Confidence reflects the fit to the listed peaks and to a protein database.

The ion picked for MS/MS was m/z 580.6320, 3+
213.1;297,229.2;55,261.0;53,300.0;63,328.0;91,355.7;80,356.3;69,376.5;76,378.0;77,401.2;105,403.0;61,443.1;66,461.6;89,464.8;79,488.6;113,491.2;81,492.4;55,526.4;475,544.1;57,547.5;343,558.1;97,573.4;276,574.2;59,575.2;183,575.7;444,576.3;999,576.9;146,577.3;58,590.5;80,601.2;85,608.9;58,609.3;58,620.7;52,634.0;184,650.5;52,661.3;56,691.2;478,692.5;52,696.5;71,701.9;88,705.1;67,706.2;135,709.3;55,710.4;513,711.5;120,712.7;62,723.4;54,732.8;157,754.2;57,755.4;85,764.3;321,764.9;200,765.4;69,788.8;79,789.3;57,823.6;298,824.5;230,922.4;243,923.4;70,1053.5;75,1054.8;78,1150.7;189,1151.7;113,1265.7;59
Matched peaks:
b2 213.1
y6²⁺ 355.7
y3 401.2
y8²⁺ 461.6
y14³⁺ 547.5
y5 573.4
y10²⁺ 576.3
b12-H2O²⁺ 661.3
y12²⁺ 691.2
y6-H2O 692.5
y6 710.4
y6+i 711.5
y13-H2O²⁺ 755.4
y13²⁺ 764.3
y7 823.6
y8 922.4
y8+i 923.4
y9 1053.5
y10 1150.7
y10+i 1151.7
y11 1265.7
Top candidate: VLM(+15.99)DDPMVLHGDIIR [99%]
Monoisotopic mass: 1738.8746 Da
Share of listed intensity explained: 52%
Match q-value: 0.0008
Residues the ladder does not order: G11-D12, I13-R15

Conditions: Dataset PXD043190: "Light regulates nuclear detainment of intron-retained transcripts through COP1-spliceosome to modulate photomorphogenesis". Sample organism: Arabidopsis thaliana. The sample: genotype: DCS6 overexpression (YFP tag); treatment: immunoprecipitation bait DCS6 (YFP tag). The digest was prepared with trypsin. MS instrument: Orbitrap Fusion | fragmentation: HCD. The fragment scans are low resolution (about ±0.5 m/z).